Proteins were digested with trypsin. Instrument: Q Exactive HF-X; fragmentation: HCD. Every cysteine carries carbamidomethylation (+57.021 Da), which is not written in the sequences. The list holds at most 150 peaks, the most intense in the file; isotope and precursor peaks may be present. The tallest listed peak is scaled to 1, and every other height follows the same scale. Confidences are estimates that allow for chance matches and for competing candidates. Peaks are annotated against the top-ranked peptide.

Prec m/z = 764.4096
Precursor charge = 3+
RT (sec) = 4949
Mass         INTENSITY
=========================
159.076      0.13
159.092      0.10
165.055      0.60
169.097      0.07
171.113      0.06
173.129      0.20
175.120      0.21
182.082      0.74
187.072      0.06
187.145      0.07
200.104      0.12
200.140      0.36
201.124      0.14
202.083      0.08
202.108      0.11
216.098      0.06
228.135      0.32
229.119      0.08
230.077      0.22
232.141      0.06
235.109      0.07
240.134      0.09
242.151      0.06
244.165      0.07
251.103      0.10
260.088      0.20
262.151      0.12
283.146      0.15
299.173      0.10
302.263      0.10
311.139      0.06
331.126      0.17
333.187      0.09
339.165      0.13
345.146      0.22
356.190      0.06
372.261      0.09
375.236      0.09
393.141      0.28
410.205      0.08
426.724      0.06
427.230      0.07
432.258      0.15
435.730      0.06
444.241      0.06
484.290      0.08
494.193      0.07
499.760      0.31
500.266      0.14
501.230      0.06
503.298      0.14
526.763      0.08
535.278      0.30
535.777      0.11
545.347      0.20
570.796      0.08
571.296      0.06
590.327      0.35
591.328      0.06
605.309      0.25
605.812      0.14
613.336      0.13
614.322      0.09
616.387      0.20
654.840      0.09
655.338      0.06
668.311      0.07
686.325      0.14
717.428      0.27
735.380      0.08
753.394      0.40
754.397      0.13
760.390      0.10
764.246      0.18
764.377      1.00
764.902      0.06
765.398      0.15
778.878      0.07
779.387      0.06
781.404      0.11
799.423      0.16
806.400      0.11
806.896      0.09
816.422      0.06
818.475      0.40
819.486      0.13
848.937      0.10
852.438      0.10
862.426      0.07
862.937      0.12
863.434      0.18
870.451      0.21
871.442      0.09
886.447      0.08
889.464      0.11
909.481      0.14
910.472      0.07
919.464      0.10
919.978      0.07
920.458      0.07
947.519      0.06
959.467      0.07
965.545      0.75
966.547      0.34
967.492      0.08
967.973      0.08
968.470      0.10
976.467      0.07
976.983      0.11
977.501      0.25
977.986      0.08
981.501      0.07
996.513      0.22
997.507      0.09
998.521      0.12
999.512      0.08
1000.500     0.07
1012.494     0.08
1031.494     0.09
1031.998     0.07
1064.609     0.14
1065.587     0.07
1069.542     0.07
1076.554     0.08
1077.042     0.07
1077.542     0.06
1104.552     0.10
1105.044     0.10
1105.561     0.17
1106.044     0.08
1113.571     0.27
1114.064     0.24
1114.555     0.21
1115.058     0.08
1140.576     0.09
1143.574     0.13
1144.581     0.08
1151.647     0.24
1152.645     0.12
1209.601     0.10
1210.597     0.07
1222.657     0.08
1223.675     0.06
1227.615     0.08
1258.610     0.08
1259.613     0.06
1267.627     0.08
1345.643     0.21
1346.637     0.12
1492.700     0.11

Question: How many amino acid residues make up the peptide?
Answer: 22 residues.

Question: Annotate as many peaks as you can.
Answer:
y1 +R 175.120
y2 +G 232.141
y3 +T 333.187
y4 +V 432.258
y5 +I 545.347
y6 +A 616.387
y7 +T 717.428
y8 +T 818.475
y9 +F 965.545
y10 +V 1064.609
y11 +S 1151.647
b2 +EG 187.072
b6 686.325
b7 +L 799.423
b8 +A 870.451
b8^2 435.730
b9 +Q 998.521
b9^2 499.760
b10 +A 1069.542
b10^2 535.278
b11 +A 1140.576
b11^2 570.796
b12 +S 1227.615
b12^2 614.322
y9-H2O 947.519
b6-H2O 668.311
b7-H2O 781.404
b8-H2O 852.438
b8-H2O^2 426.724
b9-NH3 981.501
b10-NH3^2 526.763
b12-H2O 1209.601
b12-H2O^2 605.309
b13-H2O^2 654.840
a2 159.076
internal M[Oxidation]RPV 500.266
b10^2 M+1 535.777
b11^2 M+1 571.296
b12-H2O^2 M+1 605.812
b13-H2O^2 M+1 655.338
y8 M+1 819.486
y9 M+1 966.547
y11 M+1 1152.645
b12-H2O M+1 1210.597

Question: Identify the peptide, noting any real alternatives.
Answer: EGM[Oxidation]RPVLAQAASVFTTAIVTGR
Match probability: 0.99
Alternative assignments: -